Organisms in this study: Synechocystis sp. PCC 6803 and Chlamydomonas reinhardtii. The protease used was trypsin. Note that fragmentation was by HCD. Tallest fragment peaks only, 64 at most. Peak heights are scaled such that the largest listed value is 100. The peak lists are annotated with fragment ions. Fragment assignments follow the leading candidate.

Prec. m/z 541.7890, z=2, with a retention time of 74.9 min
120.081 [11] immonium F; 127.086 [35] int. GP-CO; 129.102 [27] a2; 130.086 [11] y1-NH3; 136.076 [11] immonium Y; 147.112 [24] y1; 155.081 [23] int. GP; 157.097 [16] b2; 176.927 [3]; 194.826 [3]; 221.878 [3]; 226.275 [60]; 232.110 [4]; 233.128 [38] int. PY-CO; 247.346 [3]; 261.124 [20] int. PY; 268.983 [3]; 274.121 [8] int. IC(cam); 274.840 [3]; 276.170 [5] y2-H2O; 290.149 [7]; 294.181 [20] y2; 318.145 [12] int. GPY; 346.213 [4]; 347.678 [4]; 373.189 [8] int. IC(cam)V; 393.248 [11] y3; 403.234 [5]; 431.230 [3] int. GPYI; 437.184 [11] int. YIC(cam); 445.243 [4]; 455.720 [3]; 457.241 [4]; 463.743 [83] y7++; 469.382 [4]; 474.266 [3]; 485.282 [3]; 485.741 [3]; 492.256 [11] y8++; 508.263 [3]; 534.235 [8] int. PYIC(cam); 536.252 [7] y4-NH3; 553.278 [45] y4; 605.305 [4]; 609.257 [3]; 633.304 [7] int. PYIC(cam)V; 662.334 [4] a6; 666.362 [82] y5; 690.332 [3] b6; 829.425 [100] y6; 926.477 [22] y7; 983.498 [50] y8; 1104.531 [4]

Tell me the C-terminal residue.
Lysine, K.

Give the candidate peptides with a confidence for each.
VGPYIC(cam)VFK
How sure: very strong

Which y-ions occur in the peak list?
y1, y2, y3, y4, y5, y6, y7 and y8.

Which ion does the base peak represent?
It is y6 at m/z 829.425: the last 6 residues (YICVFK), charge 1+.